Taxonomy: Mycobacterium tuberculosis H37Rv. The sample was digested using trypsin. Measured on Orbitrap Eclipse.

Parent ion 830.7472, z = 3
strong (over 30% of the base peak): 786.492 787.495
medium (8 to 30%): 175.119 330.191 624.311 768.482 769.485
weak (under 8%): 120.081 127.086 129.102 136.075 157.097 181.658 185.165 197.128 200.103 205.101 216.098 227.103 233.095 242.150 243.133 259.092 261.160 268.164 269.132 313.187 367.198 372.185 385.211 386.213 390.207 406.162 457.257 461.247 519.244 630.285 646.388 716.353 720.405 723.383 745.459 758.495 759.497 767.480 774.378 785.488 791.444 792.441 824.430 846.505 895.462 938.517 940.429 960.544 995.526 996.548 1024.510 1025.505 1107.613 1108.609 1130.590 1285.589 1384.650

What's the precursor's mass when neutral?
2489.220 Da, found by subtracting 1.00728 from the m/z and multiplying the difference by 3.

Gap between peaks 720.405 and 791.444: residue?
Taking the difference yields 71.039, in agreement with alanine (A), residue mass 71.037.

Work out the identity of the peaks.
| m/z | ion |
|---|---|
| 175.119 | y1 +R |
| 390.207 | y4 +GTG |
| 461.247 | y5 +A |
| 624.311 | y6 +Y |
| 723.383 | y7 +V |
| 824.430 | y8 +T |
| 895.462 | y9 +A |
| 1024.510 | y10 +E |
| 720.405 | b7 |
| 791.444 | b8 +A |
| 938.517 | b9 +F |
| 995.526 | b10 +G |
| 1108.609 | b11 +L |
| 120.081 | F immonium |
| 136.075 | Y immonium |
| 1025.505 | y10 13C |

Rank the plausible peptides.
AVVALHEAFGLGGDEEATVYAGTGR
Probability: 0.99
Alternatives: none

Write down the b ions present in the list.
b7, b8, b9, b10 and b11.

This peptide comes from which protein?
Aspartokinase (ask, P9WPX3), residues 397 to 421.